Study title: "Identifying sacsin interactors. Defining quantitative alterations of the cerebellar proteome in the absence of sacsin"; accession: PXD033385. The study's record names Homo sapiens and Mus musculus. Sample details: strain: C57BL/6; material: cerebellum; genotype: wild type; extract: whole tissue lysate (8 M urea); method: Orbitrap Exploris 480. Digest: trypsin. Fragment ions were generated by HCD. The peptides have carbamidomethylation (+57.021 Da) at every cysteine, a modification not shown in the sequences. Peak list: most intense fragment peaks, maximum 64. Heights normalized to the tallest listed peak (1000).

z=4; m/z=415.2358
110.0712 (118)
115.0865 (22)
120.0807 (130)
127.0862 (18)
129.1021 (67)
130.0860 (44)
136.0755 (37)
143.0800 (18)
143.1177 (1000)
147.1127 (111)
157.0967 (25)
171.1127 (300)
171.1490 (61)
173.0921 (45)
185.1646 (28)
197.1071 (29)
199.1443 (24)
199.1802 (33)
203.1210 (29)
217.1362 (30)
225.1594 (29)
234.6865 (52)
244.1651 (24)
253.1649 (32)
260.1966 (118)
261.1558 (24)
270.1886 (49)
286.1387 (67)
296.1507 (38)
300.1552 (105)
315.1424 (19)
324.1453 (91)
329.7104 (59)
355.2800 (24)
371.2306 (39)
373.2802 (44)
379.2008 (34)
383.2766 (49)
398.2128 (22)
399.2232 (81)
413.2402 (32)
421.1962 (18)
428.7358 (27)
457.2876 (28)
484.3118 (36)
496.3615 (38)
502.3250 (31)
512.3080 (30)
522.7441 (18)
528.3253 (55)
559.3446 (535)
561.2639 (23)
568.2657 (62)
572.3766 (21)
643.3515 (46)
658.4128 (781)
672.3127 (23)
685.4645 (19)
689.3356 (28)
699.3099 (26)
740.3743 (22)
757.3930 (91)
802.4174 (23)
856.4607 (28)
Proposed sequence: IRIITQMLQYHNK
Confidence: 90%
Molecular formula: C74H124N22O19S | Mass error: +0.4 ppm | Backbone bonds with an ion: 8 of 12 | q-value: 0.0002 | Precursor neutral mass: 1656.914 Da | Order not shown by the fragments: I1-R2, T5-M7, Q9-Y10
Identified fragments:
H immonium	110.07
b2-NH3^2	127.09
y1-H2O	129.10
y1-NH3	130.09
Y immonium	136.08
y1	147.11
b2-NH3	253.16
y2	261.16
b2	270.19
a3	355.28
b3	383.28
y3	398.21
b4	496.36
y8-NH3^2	522.74
y5-NH3	672.31
y5	689.34
y6	802.42
Another precursor seems to contribute: HWPFMVVNDAGRPK [z=4] - y2 244.17, b2 324.15, b3 421.20, y4 457.29, y5 528.33, b4 568.27, y6 643.35, b5 699.31, y7 757.39, y8 856.46